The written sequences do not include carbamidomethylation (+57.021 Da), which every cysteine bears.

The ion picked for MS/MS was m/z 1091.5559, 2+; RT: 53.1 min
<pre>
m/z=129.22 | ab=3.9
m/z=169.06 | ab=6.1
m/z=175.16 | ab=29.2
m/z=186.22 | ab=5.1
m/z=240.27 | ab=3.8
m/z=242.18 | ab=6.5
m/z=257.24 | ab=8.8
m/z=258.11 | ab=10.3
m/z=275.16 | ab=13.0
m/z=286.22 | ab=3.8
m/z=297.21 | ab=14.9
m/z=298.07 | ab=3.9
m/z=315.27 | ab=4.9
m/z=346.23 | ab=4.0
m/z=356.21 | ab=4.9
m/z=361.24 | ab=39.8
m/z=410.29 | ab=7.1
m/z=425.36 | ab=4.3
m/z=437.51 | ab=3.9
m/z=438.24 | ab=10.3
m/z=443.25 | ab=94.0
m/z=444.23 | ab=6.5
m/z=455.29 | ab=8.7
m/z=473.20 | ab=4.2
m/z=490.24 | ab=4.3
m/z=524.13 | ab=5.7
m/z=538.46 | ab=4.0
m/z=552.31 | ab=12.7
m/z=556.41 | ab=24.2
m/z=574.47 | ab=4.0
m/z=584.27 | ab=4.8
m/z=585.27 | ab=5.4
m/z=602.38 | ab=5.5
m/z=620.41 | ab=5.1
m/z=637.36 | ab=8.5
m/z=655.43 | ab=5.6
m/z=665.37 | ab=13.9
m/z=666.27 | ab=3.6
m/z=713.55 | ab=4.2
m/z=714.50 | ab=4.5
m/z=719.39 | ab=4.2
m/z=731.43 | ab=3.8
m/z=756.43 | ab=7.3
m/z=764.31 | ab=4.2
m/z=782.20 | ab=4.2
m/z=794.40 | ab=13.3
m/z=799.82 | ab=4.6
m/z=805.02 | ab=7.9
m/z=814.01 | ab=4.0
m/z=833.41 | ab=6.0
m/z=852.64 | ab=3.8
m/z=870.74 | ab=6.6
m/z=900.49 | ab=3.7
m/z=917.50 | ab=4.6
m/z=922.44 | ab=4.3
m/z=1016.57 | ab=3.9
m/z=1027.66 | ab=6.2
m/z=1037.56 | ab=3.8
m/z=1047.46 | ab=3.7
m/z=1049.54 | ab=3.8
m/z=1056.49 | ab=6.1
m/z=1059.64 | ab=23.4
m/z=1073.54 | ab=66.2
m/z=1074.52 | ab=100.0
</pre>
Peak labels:
y2 275.16
y3 346.23
y4 443.25
y5 556.41
y6 655.43
y7 756.43
y9 1016.57
b2 186.22
b5 552.31
b6 665.37
b7 794.40
b8 922.44
b9 1037.56
y2-H2O 257.24
y2-NH3 258.11
y4-H2O 425.36
b2-NH3 169.06
a6 637.36
y4 isotope 444.23
b6 isotope 666.27
Top candidate: GQTQHLEKDEM[Oxidation]LTVLPAQK - strong, 90%
PTMs: oxidation on M11
Formula: C93H156N26O32S
Precursor error: -5.8 ppm
Intensity explained: 35%
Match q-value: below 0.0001
From protein: DNA-directed RNA polymerase (SPN3US_0034, G5DEC7)
Residues: 147-165
Measured neutral mass: 2181.097 Da
Order not fixed by the main ion series: G1-Q2, T3-H5, M11-L12, Q18-K19

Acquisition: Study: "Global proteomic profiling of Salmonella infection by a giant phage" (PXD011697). Derived from Salmonella phage SPN3US. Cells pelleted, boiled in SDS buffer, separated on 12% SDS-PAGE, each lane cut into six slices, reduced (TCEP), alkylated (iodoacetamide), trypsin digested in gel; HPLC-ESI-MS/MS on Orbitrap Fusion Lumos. Experimental condition: material: cells; medium: M9CA medium with glucose. Proteolysis was carried out with trypsin. The instrument used was Orbitrap Fusion Lumos. Low-resolution MS/MS; allow 0.5 m/z on fragment masses.